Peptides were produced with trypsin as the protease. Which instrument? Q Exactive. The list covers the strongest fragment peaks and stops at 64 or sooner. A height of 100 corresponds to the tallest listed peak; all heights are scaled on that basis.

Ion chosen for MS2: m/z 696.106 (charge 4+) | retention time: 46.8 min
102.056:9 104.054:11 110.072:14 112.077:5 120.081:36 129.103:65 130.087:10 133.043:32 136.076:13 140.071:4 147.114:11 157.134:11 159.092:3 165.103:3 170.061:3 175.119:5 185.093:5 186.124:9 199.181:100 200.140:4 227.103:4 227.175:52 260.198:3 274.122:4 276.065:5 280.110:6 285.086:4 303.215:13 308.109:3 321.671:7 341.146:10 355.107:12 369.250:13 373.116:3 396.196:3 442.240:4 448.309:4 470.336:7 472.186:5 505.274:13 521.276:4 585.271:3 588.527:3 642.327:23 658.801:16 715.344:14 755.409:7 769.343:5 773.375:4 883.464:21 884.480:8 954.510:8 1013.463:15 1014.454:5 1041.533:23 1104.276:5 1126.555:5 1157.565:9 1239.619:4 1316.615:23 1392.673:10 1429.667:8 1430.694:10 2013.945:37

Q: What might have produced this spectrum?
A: LILADGGKPENMIIC(cam)DSAGALHSDRK
Confidence in the match: high

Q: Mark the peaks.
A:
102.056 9 immonium E
104.054 11 immonium M
110.072 14 immonium H
112.077 5 n/a
120.081 36 n/a
129.103 65 y1-H2O
130.087 10 y1-NH3
133.043 32 immonium C(cam)
136.076 13 n/a
140.071 4 n/a
147.114 11 y1
157.134 11 n/a
159.092 3 n/a
165.103 3 n/a
170.061 3 n/a
175.119 5 n/a
185.093 5 n/a
186.124 9 internal-GK
199.181 100 a2
200.140 4 n/a
227.103 4 internal-PE
227.175 52 b2
260.198 3 n/a
274.122 4 internal-IC(cam)
276.065 5 internal-C(cam)D
280.110 6 n/a
285.086 4 n/a
303.215 13 y2
308.109 3 n/a
321.671 7 y5++
341.146 10 internal-PEN
355.107 12 n/a
369.250 13 n/a
373.116 3 n/a
396.196 3 n/a
442.240 4 y8++
448.309 4 n/a
470.336 7 n/a
472.186 5 internal-PENM
505.274 13 y4
521.276 4 y10++
585.271 3 internal-PENMI
588.527 3 n/a
642.327 23 y5
658.801 16 y12++
715.344 14 y13++
755.409 7 y6
769.343 5 n/a
773.375 4 n/a
883.464 21 y8
884.480 8 n/a
954.510 8 y9
1013.463 15 n/a
1014.454 5 n/a
1041.533 23 y10
1104.276 5 n/a
1126.555 5 n/a
1157.565 9 n/a
1239.619 4 b12
1316.615 23 y12
1392.673 10 n/a
1429.667 8 y13
1430.694 10 n/a
2013.945 37 y18

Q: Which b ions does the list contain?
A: b2 and b12.

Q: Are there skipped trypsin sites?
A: Missed cleavages: 1; C-terminal to R25.

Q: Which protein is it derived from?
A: Malate dehydrogenase (TPE_1890, S6A8T0, Treponema pedis), residues 247 to 272.